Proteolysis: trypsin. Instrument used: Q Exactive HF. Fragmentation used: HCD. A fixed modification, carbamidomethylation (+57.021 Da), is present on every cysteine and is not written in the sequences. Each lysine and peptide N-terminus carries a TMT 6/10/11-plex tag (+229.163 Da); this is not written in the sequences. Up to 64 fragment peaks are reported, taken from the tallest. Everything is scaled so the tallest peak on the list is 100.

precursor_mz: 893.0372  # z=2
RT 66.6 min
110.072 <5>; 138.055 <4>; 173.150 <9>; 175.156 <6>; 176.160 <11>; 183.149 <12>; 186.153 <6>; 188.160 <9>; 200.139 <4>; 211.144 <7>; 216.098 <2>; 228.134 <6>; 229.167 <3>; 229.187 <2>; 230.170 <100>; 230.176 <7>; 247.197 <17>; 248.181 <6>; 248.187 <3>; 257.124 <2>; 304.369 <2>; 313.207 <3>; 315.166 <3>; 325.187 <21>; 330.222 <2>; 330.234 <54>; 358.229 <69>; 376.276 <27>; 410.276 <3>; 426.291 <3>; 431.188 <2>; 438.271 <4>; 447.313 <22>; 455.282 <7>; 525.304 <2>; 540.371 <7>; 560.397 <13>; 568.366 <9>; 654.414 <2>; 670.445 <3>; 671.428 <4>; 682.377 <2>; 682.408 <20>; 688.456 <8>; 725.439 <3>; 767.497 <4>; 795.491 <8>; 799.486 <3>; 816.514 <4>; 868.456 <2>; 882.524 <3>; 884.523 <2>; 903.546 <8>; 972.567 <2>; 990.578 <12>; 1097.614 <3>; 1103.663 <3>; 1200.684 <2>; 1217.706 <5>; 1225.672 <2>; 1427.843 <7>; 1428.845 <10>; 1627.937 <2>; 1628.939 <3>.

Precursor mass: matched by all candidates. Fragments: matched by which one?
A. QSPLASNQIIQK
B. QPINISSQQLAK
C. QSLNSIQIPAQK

Option B, QPINISSQQLAK.

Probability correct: 99%
Peak annotations:
ion	m/z
y1	376.276
y2	447.313
y3	560.397
y4	688.456
y5	816.514
y6	903.546
y7	990.578
y8	1103.663
y9	1217.706
y11	1427.843
b1	358.229
b2	455.282
b3	568.366
b4	682.408
b5	795.491
b6	882.524
b8	1097.614
b9	1225.672
y4-H2O	670.445
y4-NH3	671.428
y5-NH3	799.486
y7-H2O	972.567
y9-NH3	1200.684
a1	330.234
a3	540.371
a4	654.414
a5	767.497
precursor-NH3^2	884.523
internal PI-CO	183.149
internal IN-CO	200.139
internal PI	211.144
internal SQ	216.098
internal IN	228.134
internal QQ	257.124
internal NIS	315.166
internal PIN	325.187
internal SSQQ	431.188
internal PINI	438.271
internal PINIS	525.304
whole tag	230.170
y11 isotope	1428.845